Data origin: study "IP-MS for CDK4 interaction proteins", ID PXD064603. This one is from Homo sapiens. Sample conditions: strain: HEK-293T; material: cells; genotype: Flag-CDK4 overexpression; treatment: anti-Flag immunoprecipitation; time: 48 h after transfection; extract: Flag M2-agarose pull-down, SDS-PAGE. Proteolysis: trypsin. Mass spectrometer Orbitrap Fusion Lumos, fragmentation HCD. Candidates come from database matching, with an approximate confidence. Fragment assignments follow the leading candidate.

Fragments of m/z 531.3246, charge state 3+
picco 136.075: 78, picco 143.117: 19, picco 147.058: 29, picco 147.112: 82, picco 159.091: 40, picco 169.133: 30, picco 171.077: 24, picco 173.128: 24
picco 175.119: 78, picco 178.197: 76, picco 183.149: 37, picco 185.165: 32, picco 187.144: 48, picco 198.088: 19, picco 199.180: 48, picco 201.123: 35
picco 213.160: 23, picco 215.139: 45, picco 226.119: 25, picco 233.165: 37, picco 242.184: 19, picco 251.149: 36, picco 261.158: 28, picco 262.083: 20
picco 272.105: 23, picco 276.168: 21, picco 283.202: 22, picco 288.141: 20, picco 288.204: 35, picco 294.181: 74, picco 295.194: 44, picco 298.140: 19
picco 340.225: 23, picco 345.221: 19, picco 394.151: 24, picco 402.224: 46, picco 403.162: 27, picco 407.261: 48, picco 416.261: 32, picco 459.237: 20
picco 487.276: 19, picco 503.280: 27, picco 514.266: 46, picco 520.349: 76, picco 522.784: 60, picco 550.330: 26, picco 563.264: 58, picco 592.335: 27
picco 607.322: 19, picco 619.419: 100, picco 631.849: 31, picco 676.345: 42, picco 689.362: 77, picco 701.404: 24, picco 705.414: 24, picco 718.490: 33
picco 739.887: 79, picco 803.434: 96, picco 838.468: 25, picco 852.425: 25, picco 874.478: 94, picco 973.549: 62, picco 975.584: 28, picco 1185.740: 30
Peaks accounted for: 619.419 [y5]; 803.434 [b7]; 874.478 [b8]; 147.112 [y1]; 520.349 [y4]; 294.181 [y2]; 973.549 [b9]; 407.261 [y3]; 402.224 [b7²⁺]; 718.490 [y6]; 185.165 [a2]; 1185.740 [y11]; 975.584 [y9]; 213.160 [b2]; 487.276 [b9²⁺]
Best candidate: VLH(cam)PLEGAVVIIFK (0.65); or (cam)-VLHPLEGAVVIIFK (0.15)
Localization is not certain.
Protein's organism: Homo sapiens
Measured neutral mass: 1590.952 Da